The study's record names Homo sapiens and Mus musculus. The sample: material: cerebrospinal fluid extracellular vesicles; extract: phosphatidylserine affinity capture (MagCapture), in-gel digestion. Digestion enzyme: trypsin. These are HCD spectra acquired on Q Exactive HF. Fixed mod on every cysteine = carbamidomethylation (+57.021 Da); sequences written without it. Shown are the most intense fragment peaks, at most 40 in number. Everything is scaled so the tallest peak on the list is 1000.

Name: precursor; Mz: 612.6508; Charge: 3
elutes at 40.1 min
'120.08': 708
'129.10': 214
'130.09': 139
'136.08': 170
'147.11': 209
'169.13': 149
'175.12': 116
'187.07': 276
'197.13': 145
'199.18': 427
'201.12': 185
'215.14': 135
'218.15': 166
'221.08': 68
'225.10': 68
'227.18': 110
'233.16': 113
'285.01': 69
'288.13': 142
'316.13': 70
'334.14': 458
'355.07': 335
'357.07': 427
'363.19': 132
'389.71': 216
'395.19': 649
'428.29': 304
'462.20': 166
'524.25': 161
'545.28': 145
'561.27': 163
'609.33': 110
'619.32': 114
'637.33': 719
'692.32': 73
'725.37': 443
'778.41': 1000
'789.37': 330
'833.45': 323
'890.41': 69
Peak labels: 175.12: y1, 545.28: y5, 692.32: y6, 789.37: y7, 395.19: y7^2+, 890.41: y8, 225.10: b2, 524.25: b5, 637.33: b6, 833.45: b8, 725.37: y7-CH4SO, 363.19: y7-CH4SO^2+, 619.32: b6-H2O, 609.33: a6
Top hit: HSEGLLPVITPM(+15.99)AGNQR
Certainty: near certain, 99%
Mods: oxidation on M12
Precursor mass error: -2.9 ppm
Matched intensity: 34%
Taxon: Homo sapiens